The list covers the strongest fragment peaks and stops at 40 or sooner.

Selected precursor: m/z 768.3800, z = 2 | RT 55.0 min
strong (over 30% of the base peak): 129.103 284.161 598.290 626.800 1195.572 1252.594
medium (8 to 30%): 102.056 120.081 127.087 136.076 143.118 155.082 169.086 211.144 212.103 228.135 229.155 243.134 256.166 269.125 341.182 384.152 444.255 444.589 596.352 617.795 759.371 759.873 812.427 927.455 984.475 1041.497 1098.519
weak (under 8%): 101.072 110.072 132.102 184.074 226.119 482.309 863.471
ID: [Acetyl]-AGLGPGGGDSEGGPRPL (prob. 0.99)
PTMs: acetylation on the N-terminus; Molecular formula: C64H102N20O24; Theoretical neutral mass: 1534.7376 Da; Mass error: +5.1 ppm; Intensity explained: 79%; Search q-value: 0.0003; Stretches of unproven order: A1-L3, S10-E11, P14-R15
Identified fragments: immonium E = 102.06, int GP-CO = 127.09, y1+ = 132.10, int GP = 155.08, y2-H2O+ = 211.14, int GPG = 212.10, int GLG = 228.14, y2+ = 229.16, a3+ = 256.17, int GPGG = 269.13, b3+ = 284.16, b4+ = 341.18, int PGGGD = 384.15, y4+ = 482.31, y6+ = 596.35, y13++ = 598.29, y14-H2O++ = 617.80, y14++ = 626.80, p-H2O++ = 759.37, p-H2O++ M+1 = 759.87, y8+ = 812.43, y9+ = 927.46, y10+ = 984.48, y11+ = 1041.50, y12+ = 1098.52, y13+ = 1195.57, y14+ = 1252.59

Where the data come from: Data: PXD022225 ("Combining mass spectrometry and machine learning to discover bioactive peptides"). The material is from Mus musculus. Sample details: material: brain; strain: C57BL/KS; genotype: Lepr db/+; health: lean control; time: age 15 weeks. The peptides under study were measured in the absence of a protease digestion step. Fragmentation: HCD.